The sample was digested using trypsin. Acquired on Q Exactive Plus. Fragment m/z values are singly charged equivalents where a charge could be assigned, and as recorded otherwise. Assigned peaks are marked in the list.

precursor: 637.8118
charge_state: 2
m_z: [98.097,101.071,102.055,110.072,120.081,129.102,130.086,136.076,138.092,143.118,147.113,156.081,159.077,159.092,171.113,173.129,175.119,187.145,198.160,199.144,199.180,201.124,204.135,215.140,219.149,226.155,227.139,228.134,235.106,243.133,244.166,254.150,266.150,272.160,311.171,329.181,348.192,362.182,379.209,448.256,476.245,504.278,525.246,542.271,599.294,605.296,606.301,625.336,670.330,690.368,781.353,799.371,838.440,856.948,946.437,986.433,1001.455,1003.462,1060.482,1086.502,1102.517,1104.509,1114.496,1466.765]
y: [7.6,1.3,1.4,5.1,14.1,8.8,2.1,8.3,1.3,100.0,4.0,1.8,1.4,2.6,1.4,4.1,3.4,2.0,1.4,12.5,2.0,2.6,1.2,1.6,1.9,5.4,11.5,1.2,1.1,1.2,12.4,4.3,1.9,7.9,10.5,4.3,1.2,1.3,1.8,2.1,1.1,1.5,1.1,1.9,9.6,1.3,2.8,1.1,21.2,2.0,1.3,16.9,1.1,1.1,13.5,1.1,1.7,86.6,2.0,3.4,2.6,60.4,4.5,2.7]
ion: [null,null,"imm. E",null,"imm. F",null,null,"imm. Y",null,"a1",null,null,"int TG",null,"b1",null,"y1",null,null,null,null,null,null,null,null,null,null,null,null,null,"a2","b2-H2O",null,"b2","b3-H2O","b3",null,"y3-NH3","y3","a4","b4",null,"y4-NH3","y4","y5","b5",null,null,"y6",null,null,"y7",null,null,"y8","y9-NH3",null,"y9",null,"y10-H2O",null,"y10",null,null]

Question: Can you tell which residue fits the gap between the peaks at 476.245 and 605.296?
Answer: Delta = 129.051; match: glutamate (E) (residue mass 129.043).

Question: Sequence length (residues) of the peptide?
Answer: The peptide is 11 residues long.

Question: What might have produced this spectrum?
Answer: (cam)-ITGFEAGYGFR 85%

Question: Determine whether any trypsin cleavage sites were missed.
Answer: None present.

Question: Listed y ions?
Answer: y1, y3, y4, y5, y6, y7, y8, y9 and y10.